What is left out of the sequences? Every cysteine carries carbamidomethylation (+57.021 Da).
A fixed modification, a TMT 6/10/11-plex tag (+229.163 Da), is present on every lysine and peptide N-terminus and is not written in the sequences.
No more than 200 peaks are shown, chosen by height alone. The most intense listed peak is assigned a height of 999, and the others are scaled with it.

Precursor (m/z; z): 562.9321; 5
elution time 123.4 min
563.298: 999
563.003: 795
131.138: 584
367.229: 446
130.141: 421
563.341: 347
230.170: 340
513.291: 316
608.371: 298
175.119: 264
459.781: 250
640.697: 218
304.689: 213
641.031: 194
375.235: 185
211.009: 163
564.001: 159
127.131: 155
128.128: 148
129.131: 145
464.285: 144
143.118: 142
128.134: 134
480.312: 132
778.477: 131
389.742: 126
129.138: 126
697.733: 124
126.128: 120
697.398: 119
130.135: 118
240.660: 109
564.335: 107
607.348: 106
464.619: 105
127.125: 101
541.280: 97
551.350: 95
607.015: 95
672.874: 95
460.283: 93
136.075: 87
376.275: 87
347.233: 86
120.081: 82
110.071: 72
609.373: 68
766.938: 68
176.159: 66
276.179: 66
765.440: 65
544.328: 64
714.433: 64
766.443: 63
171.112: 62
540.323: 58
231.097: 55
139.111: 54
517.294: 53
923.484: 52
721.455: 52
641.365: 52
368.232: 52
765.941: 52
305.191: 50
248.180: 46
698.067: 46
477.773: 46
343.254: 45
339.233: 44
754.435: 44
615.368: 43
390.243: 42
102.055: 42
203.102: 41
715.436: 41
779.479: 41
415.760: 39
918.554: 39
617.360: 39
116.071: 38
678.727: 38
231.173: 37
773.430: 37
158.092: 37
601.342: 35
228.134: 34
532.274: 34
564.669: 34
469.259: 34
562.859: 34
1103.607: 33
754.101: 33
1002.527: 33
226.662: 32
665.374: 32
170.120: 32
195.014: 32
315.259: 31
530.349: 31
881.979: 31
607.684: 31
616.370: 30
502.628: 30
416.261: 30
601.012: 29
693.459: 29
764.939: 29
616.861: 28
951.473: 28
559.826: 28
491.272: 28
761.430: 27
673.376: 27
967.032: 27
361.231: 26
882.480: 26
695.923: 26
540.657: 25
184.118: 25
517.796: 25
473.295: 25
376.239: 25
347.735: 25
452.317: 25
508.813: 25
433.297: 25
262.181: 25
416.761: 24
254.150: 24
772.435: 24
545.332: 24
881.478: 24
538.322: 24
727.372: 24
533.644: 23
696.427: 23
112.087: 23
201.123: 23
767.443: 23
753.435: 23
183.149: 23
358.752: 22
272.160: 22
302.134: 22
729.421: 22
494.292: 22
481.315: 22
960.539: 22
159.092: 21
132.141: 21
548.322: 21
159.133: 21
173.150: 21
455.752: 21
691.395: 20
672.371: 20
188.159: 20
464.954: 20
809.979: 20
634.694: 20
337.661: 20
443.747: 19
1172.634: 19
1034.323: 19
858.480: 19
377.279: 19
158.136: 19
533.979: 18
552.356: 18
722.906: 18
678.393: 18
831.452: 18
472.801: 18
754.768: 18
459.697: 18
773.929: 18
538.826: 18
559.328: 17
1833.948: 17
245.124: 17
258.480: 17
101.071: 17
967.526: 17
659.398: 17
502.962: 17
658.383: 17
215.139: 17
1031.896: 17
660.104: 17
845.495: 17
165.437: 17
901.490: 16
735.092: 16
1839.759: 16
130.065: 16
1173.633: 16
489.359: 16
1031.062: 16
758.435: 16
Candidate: HLAGLGLTEAIDKN(+0.98)KADLSR
Reliability: 99%
Alternative assignments: -
Mods: deamidation on N14; Formula: C115[13C]12H215N30[15N]3O37; Precursor error: -1.0 ppm; Bond coverage: 16 of 19; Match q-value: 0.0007; Observed mass: 2809.624 Da
Fragment assignments: 175.119 y1, 375.235 y3, 918.554 y6, 459.781 y6²⁺, 517.294 y7²⁺, 695.923 y8²⁺, 464.285 y8³⁺, 753.435 y9²⁺, 502.628 y9³⁺, 809.979 y10²⁺, 540.323 y10³⁺, 845.495 y11²⁺, 607.015 y12³⁺, 960.539 y13²⁺, 640.697 y13³⁺, 678.393 y14³⁺, 697.398 y15³⁺, 735.092 y16³⁺, 754.101 y17³⁺, 367.229 b1, 184.118 b1²⁺, 480.312 b2, 240.660 b2²⁺, 551.350 b3, 276.179 b3²⁺, 608.371 b4, 304.689 b4²⁺, 721.455 b5, 361.231 b5²⁺, 778.477 b6, 389.742 b6²⁺, 158.092 y1-NH3, 245.124 y2-NH3, 339.233 a1, 452.317 a2, 693.459 a5, 559.328 prec-H2O⁵⁺, 143.118 int(GL-CO), 171.112 int(GL), 201.123 int(LS), 203.102 int(TE-CO), 215.139 int(LT), 228.134 int(GLG), 231.097 int(TE), 254.150 int(GLT-H2O), 272.160 int(GLT), 302.134 int(TEA), 473.295 int(DK), 544.328 int(N(+0.98)KA), 102.055 imm E, 110.071 imm H, 112.087 imm R-NH3, 230.170 intact tag, 126.128 reporter ion, 127.125 reporter ion, 127.131 reporter ion, 128.128 reporter ion, 128.134 reporter ion, 129.131 reporter ion, 129.138 reporter ion, 130.135 reporter ion, 130.141 reporter ion, 131.138 reporter ion, 132.141 reporter ion isotope, 231.173 intact tag isotope, 305.191 b4²⁺ isotope, 368.232 b1 isotope, 376.239 y3 isotope, 390.243 b6²⁺ isotope, 460.283 y6²⁺ isotope, 464.619 y8³⁺ isotope, 464.954 y8³⁺ 2nd isotope, 481.315 b2 isotope, 502.962 y9³⁺ isotope, 517.796 y7²⁺ isotope, 540.657 y10³⁺ isotope, 545.332 int(N(+0.98)KA) isotope, 552.356 b3 isotope, 607.348 y12³⁺ isotope, 607.684 y12³⁺ 2nd isotope, 609.373 b4 isotope, 641.031 y13³⁺ isotope, 641.365 y13³⁺ 2nd isotope, 678.727 y14³⁺ isotope, 696.427 y8²⁺ isotope, 697.733 y15³⁺ isotope, 698.067 y15³⁺ 2nd isotope, 754.435 y17³⁺ isotope, 754.768 y17³⁺ 2nd isotope, 779.479 b6 isotope

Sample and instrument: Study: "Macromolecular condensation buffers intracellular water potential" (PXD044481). The sample was taken from Mus musculus. Sample conditions: material: primary lung fibroblasts; tmt channels: control, hypoosmotic, hyperosmotic, low temperature, high temperature (duplicates) mixed in one run. The digesting enzyme was trypsin. MS instrument: Q Exactive | fragmentation: HCD.